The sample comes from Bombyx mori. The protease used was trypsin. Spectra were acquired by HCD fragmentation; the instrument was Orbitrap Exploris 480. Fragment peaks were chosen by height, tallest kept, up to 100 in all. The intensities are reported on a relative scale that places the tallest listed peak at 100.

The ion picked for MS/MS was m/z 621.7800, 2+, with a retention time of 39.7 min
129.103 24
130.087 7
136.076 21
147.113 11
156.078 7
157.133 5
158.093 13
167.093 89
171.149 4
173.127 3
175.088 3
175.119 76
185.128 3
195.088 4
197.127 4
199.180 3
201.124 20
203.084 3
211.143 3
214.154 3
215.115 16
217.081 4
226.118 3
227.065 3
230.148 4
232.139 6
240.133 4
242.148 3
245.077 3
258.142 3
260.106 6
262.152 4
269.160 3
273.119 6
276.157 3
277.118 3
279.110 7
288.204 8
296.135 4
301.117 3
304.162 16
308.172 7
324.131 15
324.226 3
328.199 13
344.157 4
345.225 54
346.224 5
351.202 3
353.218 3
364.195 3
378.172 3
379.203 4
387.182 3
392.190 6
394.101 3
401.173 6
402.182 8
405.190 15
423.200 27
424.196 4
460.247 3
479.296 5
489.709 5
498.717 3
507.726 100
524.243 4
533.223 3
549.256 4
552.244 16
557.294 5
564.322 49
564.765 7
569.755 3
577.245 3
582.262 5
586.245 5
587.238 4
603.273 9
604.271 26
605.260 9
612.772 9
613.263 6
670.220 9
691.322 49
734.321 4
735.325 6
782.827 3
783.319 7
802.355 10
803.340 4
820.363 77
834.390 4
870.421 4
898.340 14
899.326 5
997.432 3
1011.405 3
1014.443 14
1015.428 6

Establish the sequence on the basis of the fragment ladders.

The precursor appears at m/z 621.7800 with charge 2+; its neutral mass is 1241.545 Da.

y series, C-terminal end first, starting from the mass of water plus a proton (19.018):
y1 175.119: +156.101 = R
y2 232.139: +57.020 = G
y3 345.225: +113.086 = L/I
y4 460.247: +115.022 = D
y6 691.322: +231.075 = a gap consistent with A + C(+57.02)
y7 820.363: +129.041 = E
y8 1014.443: +194.080 = H(+57.02)
From the last y ion to the whole peptide (MH+): 228.11 = a gap consistent with D + L/I, or E + V, or M + P

Starting from a proton (1.007), the b series reads from the N-terminus:
b? 423.200: +422.193 = unidentified residues
b? 552.244: +129.044 = E
b? 783.319: +231.075 = a gap consistent with A + C(+57.02)
b? 898.340: +115.021 = D
Difference between MH+ less water and the last b ion: 326.20 = unidentified residues

The steps fix <228.11>H(cam)E<231.075>DLGR, where a mass stands for residues that they leave open. L stands for leucine or isoleucine, which have the same mass.

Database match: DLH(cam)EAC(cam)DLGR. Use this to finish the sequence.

The gap of 228.11 is DL, calculated 228.111.
The gap of 231.075 is AC(cam), calculated 231.068.
The whole peptide comes to 1241.546 Da, against 1241.545 measured.

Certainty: fairly high, 90%
Explained peaks:
mz,ion
158.09,y1-NH3
175.12,y1
201.12,a2
215.12,y2-NH3
232.14,y2
296.14,internal H(cam)E-CO
308.17,internal LH(cam)
324.13,internal H(cam)E
328.20,y3-NH3
345.23,y3
405.19,b3-H2O
423.20,b3
460.25,y4
498.72,y8-H2O++
507.73,y8++
552.24,b4
612.77,precursor-H2O++
613.26,precursor-NH3++
691.32,y6
783.32,b6
802.36,y7-H2O
803.34,y7-NH3
820.36,y7
898.34,b7
1014.44,y8